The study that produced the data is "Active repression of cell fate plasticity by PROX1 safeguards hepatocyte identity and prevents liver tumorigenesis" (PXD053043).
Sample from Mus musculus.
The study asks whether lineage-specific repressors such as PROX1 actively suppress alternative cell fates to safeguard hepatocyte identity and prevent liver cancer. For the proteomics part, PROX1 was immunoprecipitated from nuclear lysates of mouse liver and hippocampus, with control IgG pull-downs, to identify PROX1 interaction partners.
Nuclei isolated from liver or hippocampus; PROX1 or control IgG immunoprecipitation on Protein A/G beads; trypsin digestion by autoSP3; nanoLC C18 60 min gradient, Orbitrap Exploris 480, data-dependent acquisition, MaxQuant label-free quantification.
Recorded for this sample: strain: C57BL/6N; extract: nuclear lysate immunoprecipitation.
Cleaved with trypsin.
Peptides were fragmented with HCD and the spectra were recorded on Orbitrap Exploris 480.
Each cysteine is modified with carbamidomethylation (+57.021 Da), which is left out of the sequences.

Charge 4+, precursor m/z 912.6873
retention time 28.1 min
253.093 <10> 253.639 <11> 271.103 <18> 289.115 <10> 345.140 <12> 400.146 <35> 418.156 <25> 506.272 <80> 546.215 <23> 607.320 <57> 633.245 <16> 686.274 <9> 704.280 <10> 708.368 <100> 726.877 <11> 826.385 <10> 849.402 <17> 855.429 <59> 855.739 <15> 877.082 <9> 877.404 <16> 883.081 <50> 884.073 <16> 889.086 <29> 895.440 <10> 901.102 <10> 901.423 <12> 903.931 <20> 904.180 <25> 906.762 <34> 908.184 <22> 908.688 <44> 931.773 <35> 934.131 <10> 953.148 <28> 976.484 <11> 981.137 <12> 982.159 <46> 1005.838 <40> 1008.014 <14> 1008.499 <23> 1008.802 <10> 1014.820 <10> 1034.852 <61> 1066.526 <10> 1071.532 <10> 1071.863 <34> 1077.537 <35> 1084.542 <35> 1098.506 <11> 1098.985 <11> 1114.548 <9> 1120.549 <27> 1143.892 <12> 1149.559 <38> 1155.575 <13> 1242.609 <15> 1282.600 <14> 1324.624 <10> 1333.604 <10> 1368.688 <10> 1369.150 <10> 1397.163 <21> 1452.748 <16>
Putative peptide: NSSEQSASGPATGGHHQPLHQSPLSATAGFTTPSFR
Assignment confidence: 99%
Modifications: none
Elemental formula: C155H235N49O54
Calculated mass: 3646.7149 Da
Error: +1.4 ppm
Matched intensity: 69%
Cleavages seen: 18 of 35
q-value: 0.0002
Protein: Prospero homeobox protein 1 (Prox1, P48437)
Location: 446-481
Residues whose order the peaks leave open: N1-S2, P10-Q17, P18-S22, P23-L24, A28-G29, P33-R36
Fragment ions:
253.093 <10>[?] 253.639 <11>[y_4 2+] 271.103 <18>[b_3-H2O] 289.115 <10>[b_3] 345.140 <12>[internal-SEQ] 400.146 <35>[b_4-H2O] 418.156 <25>[b_4] 506.272 <80>[y_4] 546.215 <23>[b_5] 607.320 <57>[y_5] 633.245 <16>[b_6] 686.274 <9>[b_7-H2O] 704.280 <10>[b_7] 708.368 <100>[y_6] 726.877 <11>[y_14 2+] 826.385 <10>[?] 849.402 <17>[?] 855.429 <59>[y_7] 855.739 <15>[?] 877.082 <9>[?] 877.404 <16>[?] 883.081 <50>[?] 884.073 <16>[?] 889.086 <29>[b_27 3+] 895.440 <10>[y_8-NH3] 901.102 <10>[?] 901.423 <12>[?] 903.931 <20>[?] 904.180 <25>[?] 906.762 <34>[?] 908.184 <22>[prec-H2O 4+] 908.688 <44>[?] 931.773 <35>[b_29 3+] 934.131 <10>[y_27 3+] 953.148 <28>[y_28 3+] 976.484 <11>[?] 981.137 <12>[?] 982.159 <46>[y_29 3+] 1005.838 <40>[y_30 3+] 1008.014 <14>[y_19 2+] 1008.499 <23>[?] 1008.802 <10>[?] 1014.820 <10>[?] 1034.852 <61>[y_31 3+] 1066.526 <10>[y_10-H2O] 1071.532 <10>[?] 1071.863 <34>[?] 1077.537 <35>[y_32 3+] 1084.542 <35>[y_10] 1098.506 <11>[b_22 2+] 1098.985 <11>[?] 1114.548 <9>[?] 1120.549 <27>[y_33 3+] 1143.892 <12>[?] 1149.559 <38>[y_34 3+] 1155.575 <13>[y_11] 1242.609 <15>[y_12] 1282.600 <14>[b_26 2+] 1324.624 <10>[b_27-NH3 2+] 1333.604 <10>[?] 1368.688 <10>[?] 1369.150 <10>[?] 1397.163 <21>[b_29 2+] 1452.748 <16>[y_14]